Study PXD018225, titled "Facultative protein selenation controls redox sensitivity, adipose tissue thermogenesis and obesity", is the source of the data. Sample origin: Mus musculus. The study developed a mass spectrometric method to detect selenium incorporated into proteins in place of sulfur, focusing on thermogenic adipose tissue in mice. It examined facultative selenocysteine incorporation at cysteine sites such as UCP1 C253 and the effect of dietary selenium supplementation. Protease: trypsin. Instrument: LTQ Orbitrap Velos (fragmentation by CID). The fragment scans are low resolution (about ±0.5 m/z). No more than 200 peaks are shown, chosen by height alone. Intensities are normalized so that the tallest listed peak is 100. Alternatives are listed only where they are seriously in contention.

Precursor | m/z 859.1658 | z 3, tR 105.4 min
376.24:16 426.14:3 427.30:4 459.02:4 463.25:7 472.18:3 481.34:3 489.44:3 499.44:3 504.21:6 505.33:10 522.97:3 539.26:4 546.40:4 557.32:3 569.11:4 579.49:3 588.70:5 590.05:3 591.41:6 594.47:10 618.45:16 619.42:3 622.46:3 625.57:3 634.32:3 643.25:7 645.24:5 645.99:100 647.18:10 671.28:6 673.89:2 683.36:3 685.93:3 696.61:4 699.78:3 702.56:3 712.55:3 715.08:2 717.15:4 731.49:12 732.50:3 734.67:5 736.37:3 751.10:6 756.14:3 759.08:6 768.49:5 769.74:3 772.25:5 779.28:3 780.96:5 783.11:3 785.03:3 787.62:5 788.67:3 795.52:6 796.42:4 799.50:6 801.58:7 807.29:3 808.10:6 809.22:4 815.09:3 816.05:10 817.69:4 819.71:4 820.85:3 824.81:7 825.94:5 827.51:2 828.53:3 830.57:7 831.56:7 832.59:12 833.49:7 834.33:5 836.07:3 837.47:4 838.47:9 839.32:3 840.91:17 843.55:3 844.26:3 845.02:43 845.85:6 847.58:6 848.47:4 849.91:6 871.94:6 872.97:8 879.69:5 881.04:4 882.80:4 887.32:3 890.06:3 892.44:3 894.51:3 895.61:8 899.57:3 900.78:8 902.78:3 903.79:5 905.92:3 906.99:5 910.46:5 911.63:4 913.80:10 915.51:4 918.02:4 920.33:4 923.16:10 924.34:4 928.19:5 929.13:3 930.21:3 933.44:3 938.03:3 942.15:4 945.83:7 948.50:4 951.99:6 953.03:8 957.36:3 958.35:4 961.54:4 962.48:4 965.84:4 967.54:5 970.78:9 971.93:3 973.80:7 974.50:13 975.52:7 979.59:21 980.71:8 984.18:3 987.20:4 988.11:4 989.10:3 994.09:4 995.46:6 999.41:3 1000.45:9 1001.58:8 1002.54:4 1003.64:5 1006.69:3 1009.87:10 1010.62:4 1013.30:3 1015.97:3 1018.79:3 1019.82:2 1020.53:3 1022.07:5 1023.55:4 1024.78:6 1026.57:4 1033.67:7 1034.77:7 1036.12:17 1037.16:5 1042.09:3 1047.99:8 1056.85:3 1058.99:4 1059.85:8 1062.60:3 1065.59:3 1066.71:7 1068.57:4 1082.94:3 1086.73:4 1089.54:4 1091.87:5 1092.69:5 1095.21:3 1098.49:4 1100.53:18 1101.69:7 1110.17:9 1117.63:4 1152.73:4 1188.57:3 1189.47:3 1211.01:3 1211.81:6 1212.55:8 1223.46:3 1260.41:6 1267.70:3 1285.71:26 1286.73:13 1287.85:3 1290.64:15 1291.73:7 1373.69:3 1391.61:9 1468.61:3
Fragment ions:
y1 376.24
y2 505.33
y3 618.45
y4 731.49
y5 832.59
y9 1285.71
b7 1062.60
b9 1290.64
b9^2 645.99
b12^2 816.05
b14^2 923.16
b15^2 979.59
b16^2 1036.12
b17^2 1100.53
b15-H2O^2 970.78
y3 M+1 619.42
y4 M+1 732.50
y5 M+1 833.49
y9 M+1 1286.73
b9 M+1 1291.73
Peptide: [+229.1629]-AREYLISLDPENLTLLEK[+229.1629] - 99%
PTMs: a TMT 6/10/11-plex tag on the N-terminus and a TMT 6/10/11-plex tag on K18; Elemental formula: C111[13C]8H197N25[15N]2O35; Calculated monoisotopic mass: 2574.4674 Da; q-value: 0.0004; From protein: Peroxisomal carnitine O-octanoyltransferase (Crot, Q9DC50); Measured neutral mass: 2574.476 Da; Order taken from the database: A1-S7, L8-D9, P10-N12